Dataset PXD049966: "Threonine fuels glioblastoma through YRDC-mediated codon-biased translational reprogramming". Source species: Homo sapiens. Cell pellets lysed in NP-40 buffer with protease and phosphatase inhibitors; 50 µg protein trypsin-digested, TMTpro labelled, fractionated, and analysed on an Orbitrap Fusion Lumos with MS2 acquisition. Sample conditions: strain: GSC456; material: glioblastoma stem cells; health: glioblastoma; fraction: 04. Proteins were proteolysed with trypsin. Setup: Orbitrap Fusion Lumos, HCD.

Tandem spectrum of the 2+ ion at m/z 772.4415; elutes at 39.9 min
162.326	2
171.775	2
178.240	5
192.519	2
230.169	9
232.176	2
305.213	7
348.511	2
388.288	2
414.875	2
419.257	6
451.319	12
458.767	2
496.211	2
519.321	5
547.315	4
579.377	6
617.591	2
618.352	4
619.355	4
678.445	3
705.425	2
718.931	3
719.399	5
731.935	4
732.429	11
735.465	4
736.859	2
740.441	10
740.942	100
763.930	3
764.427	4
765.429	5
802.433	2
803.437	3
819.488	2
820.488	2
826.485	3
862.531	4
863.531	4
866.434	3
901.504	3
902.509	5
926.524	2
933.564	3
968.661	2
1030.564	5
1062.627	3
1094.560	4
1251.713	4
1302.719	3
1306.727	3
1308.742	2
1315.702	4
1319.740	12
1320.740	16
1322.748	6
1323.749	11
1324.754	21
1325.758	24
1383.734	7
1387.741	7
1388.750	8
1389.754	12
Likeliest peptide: (tmtpro)-NQATM(ox)VQK(tmtpro)
Est. probability: 90%
Mods: a TMTpro tag on the N-terminus, oxidation on M5 and a TMTpro tag on K8 | Chemical formula: C53[13C]14H116N14[15N]4O20S | Intensity explained: 21% | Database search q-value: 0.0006 | From protein: Diacylglycerol kinase zeta (DGKZ, Q13574) | Precursor neutral mass: 1542.868 Da
Peaks accounted for: 451.319 y1+, 579.377 y2+, 678.445 y3+, 926.524 y5+, 419.257 b1+, 547.315 b2+, 618.352 b3+, 719.399 b4+, 866.434 b5+, 862.531 y5-CH4SO+, 933.564 y6-CH4SO+, 802.433 b5-CH4SO+, 901.504 b6-CH4SO+, 519.321 a2+, 740.441 parent-CH4SO++, 763.930 parent-NH3++, 305.213 intact tag, 764.427 parent-NH3++ 13C, 863.531 y5-CH4SO+ 13C